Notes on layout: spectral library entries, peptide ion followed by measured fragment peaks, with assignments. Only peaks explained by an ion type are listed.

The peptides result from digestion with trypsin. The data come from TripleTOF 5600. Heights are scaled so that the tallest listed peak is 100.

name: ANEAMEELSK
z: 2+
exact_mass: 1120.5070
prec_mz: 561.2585
mz_array: [86.095,147.110,169.060,186.087,234.142,298.104,315.135,347.233,369.147,390.137,476.276,605.318,736.365,807.402,936.434]
intensity_array: [40,17,41,81,30,52,52,13,20,21,17,59,100,27,62]
label: ["immonium L/I","y1","b2-NH3","b2","y2","b3-NH3","b3","y3","b4-NH3","internal MEE","y4","y5","y6","y7","y8"]
Chance of being right: 0.99

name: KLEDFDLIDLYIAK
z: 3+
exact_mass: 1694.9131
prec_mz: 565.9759
mz_array: [86.099,129.102,136.074,201.119,218.152,331.225,371.228,418.240,486.244,494.292,560.281,633.305,663.366,722.415,730.307,748.354,835.449,861.424]
intensity_array: [100,19,20,21,15,16,19,9,9,15,9,12,12,41,10,33,18,18]
label: ["immonium L/I","y1-H2O","immonium Y","y2-NH3","y2","y3","b3","y7^2","b4","y4","p-NH3^3","b5","y11^2","y6","b6-H2O","b6","y7","b7"]
Chance of being right: 0.99

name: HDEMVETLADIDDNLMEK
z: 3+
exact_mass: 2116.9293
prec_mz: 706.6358
mz_array: [72.082,74.062,86.097,253.096,364.135,458.193,513.164,612.249,741.295,824.334,842.340,864.373,977.459,1092.470,1163.531]
intensity_array: [15,12,100,17,11,13,14,17,22,36,30,35,21,18,15]
label: ["immonium V","y1^2","immonium L/I","b2","b3-H2O","internal IDDN","b4","b5","b6","b7-H2O","b7","y7","y8","y9","y10"]
Chance of being right: 0.99

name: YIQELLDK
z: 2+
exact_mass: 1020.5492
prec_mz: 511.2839
mz_array: [84.083,86.096,101.072,129.103,130.084,136.074,147.111,244.131,249.158,258.107,262.141,277.153,342.206,375.224,405.217,484.272,488.297,599.329,617.351,727.403,728.373,745.410,858.417,858.479,859.494]
intensity_array: [2,30,4,3,2,47,6,2,100,7,12,19,2,12,3,3,9,3,9,4,18,57,2,8,2]
label: ["immonium K-NH3","immonium L/I","immonium Q","y1-H2O","y1-NH3","immonium Y","y1","y2-H2O","a2","internal QE","y2","b2","internal LLD","y3","b3","internal IQEL","y4","y5-H2O","y5","y6-H2O","y6-NH3","y6","b7-NH3","y7","y7+i"]
Chance of being right: 0.99

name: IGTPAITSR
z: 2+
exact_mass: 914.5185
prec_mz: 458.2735
mz_array: [70.066,74.060,86.096,171.108,272.156,282.181,363.200,449.745,476.284,547.319,644.373,654.363,727.414,745.425,784.437,802.433,915.536]
intensity_array: [15,14,41,18,31,6,14,5,42,46,100,8,90,16,9,19,27]
label: ["immonium P","immonium T","immonium L/I","b2","b3","internal PAI","y3","p-NH3^2","y4","y5","y6","b7","y7-H2O","y7","y8-H2O","y8","p"]
Chance of being right: 0.99